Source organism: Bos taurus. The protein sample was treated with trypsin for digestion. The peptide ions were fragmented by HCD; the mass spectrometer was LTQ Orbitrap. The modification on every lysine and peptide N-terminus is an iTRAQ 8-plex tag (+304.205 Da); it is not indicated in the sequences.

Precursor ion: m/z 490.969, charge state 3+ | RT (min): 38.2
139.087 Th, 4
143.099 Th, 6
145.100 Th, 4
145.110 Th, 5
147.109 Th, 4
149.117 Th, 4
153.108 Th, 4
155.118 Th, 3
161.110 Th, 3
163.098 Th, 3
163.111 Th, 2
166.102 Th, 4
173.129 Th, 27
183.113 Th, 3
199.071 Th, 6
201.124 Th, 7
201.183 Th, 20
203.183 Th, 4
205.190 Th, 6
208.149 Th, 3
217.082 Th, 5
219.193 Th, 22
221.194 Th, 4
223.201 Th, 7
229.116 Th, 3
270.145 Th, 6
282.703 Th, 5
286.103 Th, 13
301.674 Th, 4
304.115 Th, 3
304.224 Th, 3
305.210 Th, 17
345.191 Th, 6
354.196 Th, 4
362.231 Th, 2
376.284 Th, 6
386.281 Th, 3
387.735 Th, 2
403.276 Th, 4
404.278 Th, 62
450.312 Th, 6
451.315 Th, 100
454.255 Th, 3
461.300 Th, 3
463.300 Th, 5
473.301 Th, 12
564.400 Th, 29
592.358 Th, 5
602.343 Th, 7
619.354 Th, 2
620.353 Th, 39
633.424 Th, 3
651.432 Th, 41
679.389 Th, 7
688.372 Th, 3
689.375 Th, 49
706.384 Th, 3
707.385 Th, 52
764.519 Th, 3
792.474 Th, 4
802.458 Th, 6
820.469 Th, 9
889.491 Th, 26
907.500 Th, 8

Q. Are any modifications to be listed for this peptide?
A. The answer is no.

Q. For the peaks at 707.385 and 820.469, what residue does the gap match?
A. The gap is 113.084, which matches leucine or isoleucine (L/I), residue mass 113.084.

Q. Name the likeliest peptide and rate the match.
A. VSESLSLK, almost certain

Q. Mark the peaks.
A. int. SL-CO at 173.13; int. SL-H2O at 183.11; int. SE-H2O at 199.07; int. SL at 201.12; int. SE at 217.08; y2²⁺ at 282.70; int. SES-H2O at 286.10; int. SES at 304.12; intact tag at 305.21; a1 at 376.28; b1 at 404.28; y1 at 451.32; b2-H2O at 473.30; y2 at 564.40; a3 at 592.36; b3-H2O at 602.34; b3 at 620.35; y3-H2O at 633.42; y3 at 651.43; a4 at 679.39; b4-H2O at 689.38; b4 at 707.39; y4 at 764.52; a5 at 792.47; b5-H2O at 802.46; b5 at 820.47; b6-H2O at 889.49; b6 at 907.50

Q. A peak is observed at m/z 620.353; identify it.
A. Peak at m/z 620.353, assigned b3: the first 3 residues (VSE), charge 1+.

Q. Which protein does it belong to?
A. Alpha-2-macroglobulin (A2M, Q7SIH1), residues 964 to 971.